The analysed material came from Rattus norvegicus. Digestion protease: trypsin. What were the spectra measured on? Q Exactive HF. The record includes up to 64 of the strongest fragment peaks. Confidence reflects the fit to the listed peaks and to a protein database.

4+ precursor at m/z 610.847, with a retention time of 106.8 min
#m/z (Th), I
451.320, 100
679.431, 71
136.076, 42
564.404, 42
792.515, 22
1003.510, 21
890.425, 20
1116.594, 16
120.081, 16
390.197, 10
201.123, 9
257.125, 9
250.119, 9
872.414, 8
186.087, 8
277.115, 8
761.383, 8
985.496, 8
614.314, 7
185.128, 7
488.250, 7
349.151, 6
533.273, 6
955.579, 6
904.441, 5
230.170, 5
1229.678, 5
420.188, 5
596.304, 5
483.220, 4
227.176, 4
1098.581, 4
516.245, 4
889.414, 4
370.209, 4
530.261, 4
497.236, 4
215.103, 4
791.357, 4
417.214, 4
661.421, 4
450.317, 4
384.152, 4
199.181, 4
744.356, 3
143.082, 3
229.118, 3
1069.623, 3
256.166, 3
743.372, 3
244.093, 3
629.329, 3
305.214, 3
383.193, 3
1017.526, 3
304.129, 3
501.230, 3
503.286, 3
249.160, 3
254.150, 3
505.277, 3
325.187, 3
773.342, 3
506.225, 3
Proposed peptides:
  VDQGTLFELILAANYLDIK(tmtpro), 99%
Mods: a TMTpro tag on K19
Chemical formula: C107[13C]7H183N23[15N]2O33
Explained intensity: 82%
Bond coverage: 14 of 18
Stretches of unproven order: V1-D2, Q3-T5
Identified fragments:
ion	m/z
imm(F)	120.081
imm(Y)	136.076
internal AA	143.082
internal LA	185.128
internal QG	186.087
internal LI-CO	199.181
internal LD-CO	201.123
b2	215.103
internal LI	227.176
internal LD	229.118
internal DQ	244.093
internal LAA	256.166
internal AAN	257.125
whole tag	305.214
internal ANY	349.151
internal LAAN	370.209
internal AANY	420.188
y1	451.320
b5-H2O	483.220
b5	501.230
internal LFEL	503.286
internal NYLD	506.225
y2	564.404
b6-H2O	596.304
b6	614.314
y3-H2O	661.421
y3	679.431
b7-H2O	743.372
b7-NH3	744.356
b7	761.383
y4	792.515
b8-H2O	872.414
b8	890.425
y5	955.579
b9-H2O	985.496
b9	1003.510
y6	1069.623
b10-H2O	1098.581
b10	1116.594
b11	1229.678